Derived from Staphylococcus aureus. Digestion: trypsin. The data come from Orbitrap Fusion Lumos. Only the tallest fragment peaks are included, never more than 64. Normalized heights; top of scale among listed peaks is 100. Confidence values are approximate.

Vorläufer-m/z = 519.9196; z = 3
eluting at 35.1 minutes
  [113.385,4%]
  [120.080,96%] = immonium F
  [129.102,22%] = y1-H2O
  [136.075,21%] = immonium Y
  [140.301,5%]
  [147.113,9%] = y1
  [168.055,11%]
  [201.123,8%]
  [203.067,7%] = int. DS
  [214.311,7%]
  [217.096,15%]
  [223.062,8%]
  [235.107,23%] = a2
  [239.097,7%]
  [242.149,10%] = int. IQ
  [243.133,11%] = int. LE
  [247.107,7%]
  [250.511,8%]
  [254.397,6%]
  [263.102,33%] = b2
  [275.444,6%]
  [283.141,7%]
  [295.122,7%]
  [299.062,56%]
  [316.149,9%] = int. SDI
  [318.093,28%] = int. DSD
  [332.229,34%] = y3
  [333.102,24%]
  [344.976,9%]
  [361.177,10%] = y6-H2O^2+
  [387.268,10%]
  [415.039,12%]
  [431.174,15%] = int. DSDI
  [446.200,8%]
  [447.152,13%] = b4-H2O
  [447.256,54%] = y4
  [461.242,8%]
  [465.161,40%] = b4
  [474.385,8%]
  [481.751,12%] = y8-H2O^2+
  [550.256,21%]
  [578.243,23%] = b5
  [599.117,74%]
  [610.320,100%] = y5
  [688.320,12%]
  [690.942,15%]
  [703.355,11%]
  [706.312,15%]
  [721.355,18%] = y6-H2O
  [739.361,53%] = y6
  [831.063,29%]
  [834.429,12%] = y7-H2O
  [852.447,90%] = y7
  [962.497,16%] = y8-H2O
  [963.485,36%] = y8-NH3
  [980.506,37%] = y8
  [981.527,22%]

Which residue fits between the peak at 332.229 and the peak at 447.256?
A difference of 115.027 is observed; it matches asparagine (N) with deamidation, residue mass 115.027.

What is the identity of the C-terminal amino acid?
Lysine (K)

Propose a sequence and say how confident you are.
FDSDIQLEYN[Deamidated]GKK
Reliability: good, 95%
Other candidates: none

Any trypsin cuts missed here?
1 (after K12).

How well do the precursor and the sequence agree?
Using the theoretical m/z of 519.9192, one obtains an error of +0.7 ppm.

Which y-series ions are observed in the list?
y1, y3, y4, y5, y6, y7 and y8.

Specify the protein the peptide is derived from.
Phosphocarrier protein HPr (ptsH, P0A0E3), residues 29 to 41; it is shared, with other genes numbering 2.